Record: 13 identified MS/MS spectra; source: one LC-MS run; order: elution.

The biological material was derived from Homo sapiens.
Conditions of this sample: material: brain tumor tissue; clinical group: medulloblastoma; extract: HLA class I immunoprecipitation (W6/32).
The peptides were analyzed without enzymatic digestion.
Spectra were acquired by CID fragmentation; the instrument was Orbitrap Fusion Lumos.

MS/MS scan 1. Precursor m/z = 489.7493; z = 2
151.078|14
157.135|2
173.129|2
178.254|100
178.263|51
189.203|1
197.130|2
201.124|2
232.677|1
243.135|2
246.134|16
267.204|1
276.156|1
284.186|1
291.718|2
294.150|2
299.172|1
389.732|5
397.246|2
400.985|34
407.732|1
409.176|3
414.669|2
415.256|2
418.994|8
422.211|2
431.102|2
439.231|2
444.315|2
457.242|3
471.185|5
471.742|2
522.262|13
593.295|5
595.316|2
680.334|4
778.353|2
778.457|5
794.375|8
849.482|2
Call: ALNSAIDKM[+15.9949] (prob. 90%)
Molecular formula: C40H71N11O15S
Theoretical neutral mass: 977.4852 Da
Matched intensity: 13%
Cleavages seen: 6 of 8
Species: Homo sapiens
Measured neutral mass: 977.484 Da
Assignments: 294.150 = y2 | 409.176 = y3 | 522.262 = y4 | 593.295 = y5 | 680.334 = y6 | 794.375 = y7 | 299.172 = b3 | 457.242 = b5 | 439.231 = b5-H2O | 157.135 = a2

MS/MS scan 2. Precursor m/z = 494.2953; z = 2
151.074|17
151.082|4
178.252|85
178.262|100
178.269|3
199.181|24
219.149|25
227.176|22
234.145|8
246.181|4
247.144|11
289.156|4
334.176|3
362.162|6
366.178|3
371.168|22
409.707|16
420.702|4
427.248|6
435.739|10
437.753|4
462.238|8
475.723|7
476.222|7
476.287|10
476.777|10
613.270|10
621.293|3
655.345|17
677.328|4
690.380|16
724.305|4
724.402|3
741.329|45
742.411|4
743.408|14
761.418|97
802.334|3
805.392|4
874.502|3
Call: ILATNTQKV (prob. 99%)
Molecular formula: C43H78N12O14
Theoretical neutral mass: 986.5760 Da
Matched intensity: 30%
Cleavages seen: 4 of 8
Species: Homo sapiens
Measured neutral mass: 986.576 Da
Assignments: 246.181 = y2 | 690.380 = y6 | 761.418 = y7 | 874.502 = y8 | 437.753 = y8 2+ | 227.176 = b2 | 742.411 = b7 | 743.408 = y7-H2O | 724.402 = b7-H2O | 427.248 = b8-NH3 2+ | 199.181 = a2

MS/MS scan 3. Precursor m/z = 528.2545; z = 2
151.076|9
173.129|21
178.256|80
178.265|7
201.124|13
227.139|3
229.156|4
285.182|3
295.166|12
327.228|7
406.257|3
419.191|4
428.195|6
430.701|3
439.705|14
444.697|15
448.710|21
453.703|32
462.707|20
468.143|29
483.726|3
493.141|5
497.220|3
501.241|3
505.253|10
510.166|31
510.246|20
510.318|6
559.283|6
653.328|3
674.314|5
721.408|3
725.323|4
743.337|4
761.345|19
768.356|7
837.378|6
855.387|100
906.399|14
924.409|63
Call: SLSDRDSYL (prob. 99%)
Molecular formula: C44H70N12O18
Theoretical neutral mass: 1054.4931 Da
Matched intensity: 54%
Cleavages seen: 7 of 8
Species: Homo sapiens
Measured neutral mass: 1054.494 Da
Assignments: 295.166 = y2 | 497.220 = y4 | 653.328 = y5 | 768.356 = y6 | 855.387 = y7 | 428.195 = y7 2+ | 201.124 = b2 | 559.283 = b5 | 674.314 = b6 | 761.345 = b7 | 924.409 = b8 | 462.707 = b8 2+ | 837.378 = y7-H2O | 419.191 = y7-H2O 2+ | 743.337 = b7-H2O | 906.399 = b8-H2O | 453.703 = b8-H2O 2+ | 173.129 = a2

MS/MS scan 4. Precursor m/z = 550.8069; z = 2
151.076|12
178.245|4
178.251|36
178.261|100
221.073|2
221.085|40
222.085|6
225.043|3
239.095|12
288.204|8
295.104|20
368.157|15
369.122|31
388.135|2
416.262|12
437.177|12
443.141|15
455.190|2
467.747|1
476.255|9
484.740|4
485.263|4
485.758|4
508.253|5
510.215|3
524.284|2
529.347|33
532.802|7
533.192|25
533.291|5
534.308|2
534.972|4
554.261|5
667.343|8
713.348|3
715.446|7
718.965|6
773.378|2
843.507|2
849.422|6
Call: EQQSVLQRI (prob. 99%)
Molecular formula: C46H81N15O16
Theoretical neutral mass: 1099.5986 Da
Matched intensity: 22%
Cleavages seen: 6 of 8
Species: Homo sapiens
Measured neutral mass: 1099.599 Da
Assignments: 288.204 = y2 | 416.262 = y3 | 529.347 = y4 | 715.446 = y6 | 843.507 = y7 | 485.263 = b8 2+ | 368.157 = b3-H2O | 455.190 = b4-H2O | 554.261 = b5-H2O | 667.343 = b6-H2O | 476.255 = b8-H2O 2+

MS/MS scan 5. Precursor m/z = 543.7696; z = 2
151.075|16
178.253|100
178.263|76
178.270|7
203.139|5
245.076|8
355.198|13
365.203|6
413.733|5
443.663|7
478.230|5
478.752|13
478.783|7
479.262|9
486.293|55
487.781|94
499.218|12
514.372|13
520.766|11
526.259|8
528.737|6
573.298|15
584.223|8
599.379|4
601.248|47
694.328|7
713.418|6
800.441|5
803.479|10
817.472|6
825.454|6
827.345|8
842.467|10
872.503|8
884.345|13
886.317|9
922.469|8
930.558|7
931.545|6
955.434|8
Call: DEENLPEKL (prob. 99%)
Molecular formula: C46H75N11O19
Theoretical neutral mass: 1085.5241 Da
Matched intensity: 26%
Cleavages seen: 6 of 8
Species: Homo sapiens
Measured neutral mass: 1085.525 Da
Assignments: 486.293 = y4 | 599.379 = y5 | 713.418 = y6 | 842.467 = y7 | 245.076 = b2 | 601.248 = b5 | 827.345 = b7 | 955.434 = b8 | 478.230 = b8 2+ | 584.223 = b5-NH3 | 355.198 = internal PEK

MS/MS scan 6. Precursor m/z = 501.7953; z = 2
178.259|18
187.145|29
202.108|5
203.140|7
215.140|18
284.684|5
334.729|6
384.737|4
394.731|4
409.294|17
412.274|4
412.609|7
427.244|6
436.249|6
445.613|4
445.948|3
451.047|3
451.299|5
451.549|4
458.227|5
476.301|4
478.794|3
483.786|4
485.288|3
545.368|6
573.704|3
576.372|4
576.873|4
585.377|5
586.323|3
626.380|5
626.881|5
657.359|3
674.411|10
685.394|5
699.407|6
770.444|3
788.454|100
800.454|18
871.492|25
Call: TLNEKLTAL (prob. 99%)
Molecular formula: C44H79N11O15
Theoretical neutral mass: 1001.5757 Da
Matched intensity: 65%
Cleavages seen: 7 of 8
Species: Homo sapiens
Measured neutral mass: 1001.576 Da
Assignments: 203.140 = y2 | 545.368 = y5 | 674.411 = y6 | 788.454 = y7 | 394.731 = y7 2+ | 215.140 = b2 | 458.227 = b4 | 586.323 = b5 | 699.407 = b6 | 800.454 = b7 | 871.492 = b8 | 436.249 = b8 2+ | 770.444 = y7-H2O | 427.244 = b8-H2O 2+ | 187.145 = a2

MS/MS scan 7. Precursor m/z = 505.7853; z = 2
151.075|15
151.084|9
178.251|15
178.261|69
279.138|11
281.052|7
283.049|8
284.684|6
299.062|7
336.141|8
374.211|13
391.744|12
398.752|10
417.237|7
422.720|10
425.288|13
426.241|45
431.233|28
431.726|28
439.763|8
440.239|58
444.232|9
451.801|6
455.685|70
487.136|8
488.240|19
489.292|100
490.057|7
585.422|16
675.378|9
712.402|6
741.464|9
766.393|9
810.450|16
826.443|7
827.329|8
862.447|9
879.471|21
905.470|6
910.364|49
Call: SLSLHNNLL (prob. 90%)
Molecular formula: C44H75N13O14
Theoretical neutral mass: 1009.5556 Da
Matched intensity: 22%
Cleavages seen: 3 of 8
Species: Homo sapiens
Measured neutral mass: 1009.556 Da
Assignments: 810.450 = y7 | 766.393 = b7 | 879.471 = b8 | 440.239 = b8 2+ | 862.447 = b8-NH3 | 431.233 = b8-H2O 2+ | 431.726 = b8-NH3 2+
Probable co-eluting peptide: LLM[+15.9949]TSLTES/2 at m/z 505.76, with 336.141 = y3 | 374.211 = b3 | 675.378 = b6 | 905.470 = b8

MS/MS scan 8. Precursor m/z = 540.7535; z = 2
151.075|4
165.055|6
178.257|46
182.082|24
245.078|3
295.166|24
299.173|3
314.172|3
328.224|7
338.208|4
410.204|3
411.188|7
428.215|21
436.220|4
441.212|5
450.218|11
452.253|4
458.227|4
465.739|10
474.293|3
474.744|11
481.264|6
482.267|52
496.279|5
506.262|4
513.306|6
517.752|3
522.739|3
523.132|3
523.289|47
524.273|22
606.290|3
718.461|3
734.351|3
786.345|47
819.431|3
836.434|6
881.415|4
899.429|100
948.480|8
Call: DETGHFVLY (prob. 90%)
Molecular formula: C50H69N11O16
Theoretical neutral mass: 1079.4924 Da
Matched intensity: 51%
Cleavages seen: 3 of 8
Species: Homo sapiens
Measured neutral mass: 1079.492 Da
Assignments: 182.082 = y1 | 295.166 = y2 | 836.434 = y7 | 245.078 = b2 | 786.345 = b7 | 899.429 = b8 | 450.218 = b8 2+ | 523.289 = y4-H2O | 881.415 = b8-H2O | 441.212 = b8-H2O 2+

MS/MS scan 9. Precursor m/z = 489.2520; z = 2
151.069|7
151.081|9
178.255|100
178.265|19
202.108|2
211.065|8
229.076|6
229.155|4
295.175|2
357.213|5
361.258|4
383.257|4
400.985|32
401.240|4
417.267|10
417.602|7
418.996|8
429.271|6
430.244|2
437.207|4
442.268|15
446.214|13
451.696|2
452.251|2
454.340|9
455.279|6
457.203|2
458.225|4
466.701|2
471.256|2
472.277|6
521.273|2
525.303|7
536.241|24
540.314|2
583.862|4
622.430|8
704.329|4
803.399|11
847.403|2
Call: ALSGLDM[+15.9949]VGV (prob. 90%)
Molecular formula: C41H72N10O15S
Theoretical neutral mass: 976.4899 Da
Matched intensity: 16%
Cleavages seen: 3 of 9
Species: Homo sapiens
Measured neutral mass: 976.489 Da
Assignments: 536.241 = y5 | 442.268 = b5 | 704.329 = b7 | 803.399 = b8 | 357.213 = y4-CH4SO

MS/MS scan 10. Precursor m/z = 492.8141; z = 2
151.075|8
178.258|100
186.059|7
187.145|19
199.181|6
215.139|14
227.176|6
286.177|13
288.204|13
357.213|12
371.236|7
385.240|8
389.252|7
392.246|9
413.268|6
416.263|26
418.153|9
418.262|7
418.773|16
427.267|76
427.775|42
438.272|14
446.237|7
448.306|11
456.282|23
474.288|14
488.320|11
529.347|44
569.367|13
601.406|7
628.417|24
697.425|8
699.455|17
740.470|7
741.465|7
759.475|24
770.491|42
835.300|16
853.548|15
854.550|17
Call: TLAAVLQRI (prob. 99%)
Molecular formula: C44H81N13O12
Theoretical neutral mass: 983.6128 Da
Matched intensity: 50%
Cleavages seen: 7 of 8
Species: Homo sapiens
Measured neutral mass: 983.614 Da
Assignments: 288.204 = y2 | 416.263 = y3 | 529.347 = y4 | 628.417 = y5 | 699.455 = y6 | 770.491 = y7 | 215.139 = b2 | 286.177 = b3 | 357.213 = b4 | 456.282 = b5 | 569.367 = b6 | 697.425 = b7 | 427.267 = b8 2+ | 438.272 = b5-H2O | 418.262 = b8-H2O 2+ | 187.145 = a2

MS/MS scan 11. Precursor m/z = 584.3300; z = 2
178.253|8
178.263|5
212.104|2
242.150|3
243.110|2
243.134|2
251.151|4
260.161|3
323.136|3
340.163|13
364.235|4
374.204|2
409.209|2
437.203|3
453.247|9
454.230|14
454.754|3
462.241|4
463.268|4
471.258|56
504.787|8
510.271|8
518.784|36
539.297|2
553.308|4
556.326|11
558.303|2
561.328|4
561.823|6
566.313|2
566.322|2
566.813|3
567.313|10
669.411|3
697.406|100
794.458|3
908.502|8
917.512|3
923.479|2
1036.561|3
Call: LHLGYLPNQL (prob. 99%)
Molecular formula: C55H86N14O14
Theoretical neutral mass: 1166.6448 Da
Matched intensity: 80%
Cleavages seen: 6 of 9
Species: Homo sapiens
Measured neutral mass: 1166.645 Da
Assignments: 260.161 = y2 | 374.204 = y3 | 471.258 = y4 | 917.512 = y8 | 251.151 = b2 | 364.235 = b3 | 697.406 = b6 | 794.458 = b7 | 908.502 = b8 | 454.754 = b8 2+ | 1036.561 = b9 | 518.784 = b9 2+ | 242.150 = y2-H2O | 243.134 = y2-NH3 | 453.247 = y4-H2O | 454.230 = y4-NH3 | 567.313 = y5-NH3 | 566.313 = b5-H2O | 510.271 = b9-NH3 2+ | 669.411 = a6 | 212.104 = internal PN | 243.110 = internal NQ | 340.163 = internal PNQ

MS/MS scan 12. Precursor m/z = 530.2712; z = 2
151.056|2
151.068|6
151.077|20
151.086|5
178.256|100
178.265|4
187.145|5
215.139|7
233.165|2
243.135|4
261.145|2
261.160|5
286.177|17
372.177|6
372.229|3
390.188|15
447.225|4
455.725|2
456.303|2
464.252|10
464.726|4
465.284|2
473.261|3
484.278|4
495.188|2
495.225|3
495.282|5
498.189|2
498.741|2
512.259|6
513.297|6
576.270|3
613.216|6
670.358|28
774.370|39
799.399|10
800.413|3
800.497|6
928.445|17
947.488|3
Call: TLAPTWEEL (prob. 99%)
Molecular formula: C49H74N10O16
Theoretical neutral mass: 1058.5284 Da
Matched intensity: 42%
Cleavages seen: 6 of 8
Species: Homo sapiens
Measured neutral mass: 1058.528 Da
Assignments: 261.145 = y2 | 390.188 = y3 | 576.270 = y4 | 774.370 = y6 | 215.139 = b2 | 286.177 = b3 | 484.278 = b5 | 670.358 = b6 | 799.399 = b7 | 928.445 = b8 | 243.135 = y2-H2O | 372.177 = y3-H2O | 187.145 = a2

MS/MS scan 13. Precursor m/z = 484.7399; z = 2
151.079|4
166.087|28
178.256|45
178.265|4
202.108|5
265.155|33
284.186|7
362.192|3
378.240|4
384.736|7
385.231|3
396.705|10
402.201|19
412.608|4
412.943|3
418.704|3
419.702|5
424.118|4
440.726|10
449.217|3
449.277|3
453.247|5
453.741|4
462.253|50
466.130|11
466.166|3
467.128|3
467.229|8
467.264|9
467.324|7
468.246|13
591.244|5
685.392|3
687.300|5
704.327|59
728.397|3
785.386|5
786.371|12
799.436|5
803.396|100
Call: EENFAIVF (prob. 95%)
Molecular formula: C46H65N9O14
Theoretical neutral mass: 967.4651 Da
Matched intensity: 49%
Cleavages seen: 4 of 7
Species: Homo sapiens
Measured neutral mass: 967.465 Da
Assignments: 166.087 = y1 | 265.155 = y2 | 378.240 = y3 | 449.277 = y4 | 591.244 = b5 | 704.327 = b6 | 803.396 = b7 | 687.300 = b6-NH3 | 785.386 = b7-H2O | 786.371 = b7-NH3